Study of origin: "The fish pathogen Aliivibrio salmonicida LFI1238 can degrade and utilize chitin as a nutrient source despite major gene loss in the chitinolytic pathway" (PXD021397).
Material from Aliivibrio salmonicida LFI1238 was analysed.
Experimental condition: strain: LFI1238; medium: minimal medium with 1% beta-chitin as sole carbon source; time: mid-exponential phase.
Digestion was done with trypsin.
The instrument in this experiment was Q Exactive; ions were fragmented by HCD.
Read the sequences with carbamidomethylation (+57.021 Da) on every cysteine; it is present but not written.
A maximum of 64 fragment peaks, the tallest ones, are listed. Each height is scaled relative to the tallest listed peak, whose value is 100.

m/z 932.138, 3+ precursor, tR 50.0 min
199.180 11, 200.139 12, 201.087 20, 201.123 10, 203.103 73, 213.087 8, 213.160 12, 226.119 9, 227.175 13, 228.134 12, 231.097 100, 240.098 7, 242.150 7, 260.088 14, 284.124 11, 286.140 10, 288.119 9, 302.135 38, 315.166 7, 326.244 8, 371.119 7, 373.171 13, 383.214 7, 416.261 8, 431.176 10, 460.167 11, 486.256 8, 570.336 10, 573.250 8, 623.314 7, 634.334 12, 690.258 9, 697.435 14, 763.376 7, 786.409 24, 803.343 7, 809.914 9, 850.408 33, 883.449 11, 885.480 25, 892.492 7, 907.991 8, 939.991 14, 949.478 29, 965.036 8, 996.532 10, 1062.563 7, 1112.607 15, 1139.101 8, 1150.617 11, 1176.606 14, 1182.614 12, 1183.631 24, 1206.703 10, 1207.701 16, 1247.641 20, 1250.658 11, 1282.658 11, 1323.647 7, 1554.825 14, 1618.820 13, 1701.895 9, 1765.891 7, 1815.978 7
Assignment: TEAESGDIILFGADKANIVSEAM[Oxidation]GALR (confidence 0.99)
Formula: C119H196N32O43S
Share of listed intensity explained: 79%
Bonds covered: 16 of 26
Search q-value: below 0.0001
Species: Aliivibrio salmonicida
Residues whose order the peaks leave open: T1-E2, G6-D7, F11-K15, A22-M23, G24-R27
Marked peaks:
199.18 → int(II-CO)
200.14 → int(KA)
201.09 → int(EA)
203.10 → a2
213.09 → b2-H2O
213.16 → int(IV)
227.18 → int(II)
228.13 → int(NI)
231.10 → b2
242.15 → int(GAL)
260.09 → int(SGD)
284.12 → b3-H2O
286.14 → int(GDI)
288.12 → int(AES)
302.14 → b3
315.17 → int(ADK)
373.17 → int(SGDI)
416.26 → y4
431.18 → b4
570.34 → y6-CH4SO
634.33 → y6
690.26 → b7
763.38 → y7
786.41 → y8-CH4SO
803.34 → b8
850.41 → y8
883.45 → y17²⁺
885.48 → y9-CH4SO
907.99 → y18-CH4SO²⁺
939.99 → y18²⁺
949.48 → y9
996.53 → y19²⁺
1062.56 → y10
1112.61 → y11-CH4SO
1139.10 → y22²⁺
1150.62 → y23-CH4SO²⁺
1176.61 → y11
1182.61 → y23²⁺
1247.64 → y12
1250.66 → y25-CH4SO²⁺
1282.66 → y25²⁺
1554.83 → y16-CH4SO
1701.90 → y17-CH4SO
1765.89 → y17